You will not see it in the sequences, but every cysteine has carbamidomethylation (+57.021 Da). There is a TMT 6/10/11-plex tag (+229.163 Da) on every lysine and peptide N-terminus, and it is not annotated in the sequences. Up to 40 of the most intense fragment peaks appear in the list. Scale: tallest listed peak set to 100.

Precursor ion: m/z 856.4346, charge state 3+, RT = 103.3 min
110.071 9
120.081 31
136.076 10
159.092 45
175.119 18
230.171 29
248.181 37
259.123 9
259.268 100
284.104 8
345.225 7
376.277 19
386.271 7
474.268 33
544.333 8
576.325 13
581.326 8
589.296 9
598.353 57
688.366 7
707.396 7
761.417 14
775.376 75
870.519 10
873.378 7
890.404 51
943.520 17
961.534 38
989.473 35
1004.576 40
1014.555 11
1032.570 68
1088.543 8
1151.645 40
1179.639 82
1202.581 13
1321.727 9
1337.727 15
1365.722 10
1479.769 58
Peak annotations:
imm. F: 120.081
imm. Y: 136.076
imm. W: 159.092
y1: 175.119
cleaved tag: 230.171
y3: 345.225
b1: 386.271
y4: 474.268
b3-NH3: 581.326
y5: 589.296
b3: 598.353
b4: 761.417
y6: 775.376
y7-NH3: 873.378
y7: 890.404
b6-H2O: 943.520
b6: 961.534
y8: 989.473
a7: 1004.576
b7-H2O: 1014.555
b7: 1032.570
y9: 1088.543
a8: 1151.645
b8: 1179.639
y10: 1202.581
a9: 1337.727
b9: 1365.722
b10: 1479.769
Putative peptide: RPDYISAFWNVVN[Deamidated]WDEVAR [very high, 99%]
Modifications: deamidation on N13 | Molecular formula: C116[13C]4H172N29[15N]O33 | Cleavages seen: 15 of 18 | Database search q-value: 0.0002 | Precursor neutral mass: 2566.282 Da

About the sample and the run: This sample is of Bacillus subtilis PY79 origin. The sample: strain: PY79; material: mature spores; extract: high pH reversed-phase peptide fraction; fraction: 6. Digestion: trypsin. Instrument = Orbitrap Fusion.